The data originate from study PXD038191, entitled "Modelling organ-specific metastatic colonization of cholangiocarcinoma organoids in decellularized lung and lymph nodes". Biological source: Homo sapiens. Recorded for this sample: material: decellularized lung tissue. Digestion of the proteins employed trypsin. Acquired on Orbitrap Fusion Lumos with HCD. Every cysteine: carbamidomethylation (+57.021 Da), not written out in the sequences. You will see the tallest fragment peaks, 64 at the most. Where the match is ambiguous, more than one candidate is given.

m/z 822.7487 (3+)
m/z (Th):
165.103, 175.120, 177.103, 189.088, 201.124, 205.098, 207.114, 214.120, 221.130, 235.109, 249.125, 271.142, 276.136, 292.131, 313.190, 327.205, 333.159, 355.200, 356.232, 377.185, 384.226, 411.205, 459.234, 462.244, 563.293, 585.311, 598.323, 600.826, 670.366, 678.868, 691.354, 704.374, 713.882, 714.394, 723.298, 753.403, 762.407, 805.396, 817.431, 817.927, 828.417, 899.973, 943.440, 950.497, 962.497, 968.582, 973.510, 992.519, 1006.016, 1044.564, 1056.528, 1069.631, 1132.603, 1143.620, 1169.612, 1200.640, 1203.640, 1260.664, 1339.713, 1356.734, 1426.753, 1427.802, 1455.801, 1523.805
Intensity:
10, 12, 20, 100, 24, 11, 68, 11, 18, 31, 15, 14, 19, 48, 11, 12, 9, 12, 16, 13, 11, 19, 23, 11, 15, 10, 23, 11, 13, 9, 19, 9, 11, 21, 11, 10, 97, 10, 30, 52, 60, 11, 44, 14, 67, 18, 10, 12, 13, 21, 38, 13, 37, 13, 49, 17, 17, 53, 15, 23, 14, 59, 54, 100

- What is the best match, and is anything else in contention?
  SFGFQTFQPSGILLDHQTWTR
Reliability: 0.99

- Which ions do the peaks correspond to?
  175.120 -> y1+ | 462.244 -> y3+ | 563.293 -> y4+ | 691.354 -> y5+ | 828.417 -> y6+ | 1056.528 -> y8+ | 1169.612 -> y9+ | 585.311 -> y9++ | 1339.713 -> y11+ | 670.366 -> y11++ | 1426.753 -> y12+ | 713.882 -> y12++ | 762.407 -> y13++ | 899.973 -> y15++ | 950.497 -> y16++ | 235.109 -> b2+ | 292.131 -> b3+ | 943.440 -> b8+ | 1523.805 -> b14+ | 753.403 -> y13-H2O++ | 817.431 -> y14-H2O++ | 817.927 -> y14-NH3++ | 1006.016 -> y17-NH3++ | 207.114 -> a2+ | 177.103 -> int FG-CO | 205.098 -> int FG | 221.130 -> int TF-CO | 249.125 -> int TF | 276.136 -> int FQ | 333.159 -> int GFQ | 355.200 -> int PSGI | 377.185 -> int FQT